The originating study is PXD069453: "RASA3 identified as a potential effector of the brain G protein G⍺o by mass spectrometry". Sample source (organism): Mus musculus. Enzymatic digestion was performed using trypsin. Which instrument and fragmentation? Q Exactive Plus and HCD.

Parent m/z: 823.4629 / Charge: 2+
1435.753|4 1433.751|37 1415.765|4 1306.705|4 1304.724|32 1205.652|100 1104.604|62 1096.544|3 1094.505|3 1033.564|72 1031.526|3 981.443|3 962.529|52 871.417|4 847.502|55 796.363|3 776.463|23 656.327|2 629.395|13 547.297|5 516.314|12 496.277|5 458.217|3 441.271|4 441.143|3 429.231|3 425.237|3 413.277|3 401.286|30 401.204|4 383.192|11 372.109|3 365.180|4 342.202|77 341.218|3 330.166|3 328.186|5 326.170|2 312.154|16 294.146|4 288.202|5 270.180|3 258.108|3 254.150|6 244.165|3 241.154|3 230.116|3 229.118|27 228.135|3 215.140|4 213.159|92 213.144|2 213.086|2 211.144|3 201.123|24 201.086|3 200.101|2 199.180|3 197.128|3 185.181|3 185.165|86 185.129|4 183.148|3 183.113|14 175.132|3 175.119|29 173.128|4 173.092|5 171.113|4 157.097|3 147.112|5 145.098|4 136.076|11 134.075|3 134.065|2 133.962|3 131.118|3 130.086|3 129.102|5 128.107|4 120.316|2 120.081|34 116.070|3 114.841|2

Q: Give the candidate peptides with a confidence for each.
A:
  IVQ(deam)VTAADAFLDLIR (99%)

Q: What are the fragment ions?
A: 175.119 (y1) | 288.202 (y2) | 401.286 (y3) | 516.314 (y4) | 629.395 (y5) | 776.463 (y6) | 847.502 (y7) | 962.529 (y8) | 1033.564 (y9) | 1104.604 (y10) | 1205.652 (y11) | 1304.724 (y12) | 1433.751 (y13) | 213.159 (b2) | 342.202 (b3) | 441.271 (b4) | 185.165 (a2) | 413.277 (a4) | 145.098 (int. TA-CO) | 173.092 (int. TA) | 173.128 (int. VT-CO) | 183.113 (int. VT-H2O) | 201.123 (int. VT) | 229.118 (int. VQ(deam)) | 258.108 (int. AAD) | 312.154 (int. Q(deam)VT-H2O) | 328.186 (int. VQ(deam)V) | 330.166 (int. Q(deam)VT) | 401.204 (int. Q(deam)VTA) | 429.231 (int. VQ(deam)VT) | 120.081 (imm(F))

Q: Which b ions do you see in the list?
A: b2, b3 and b4.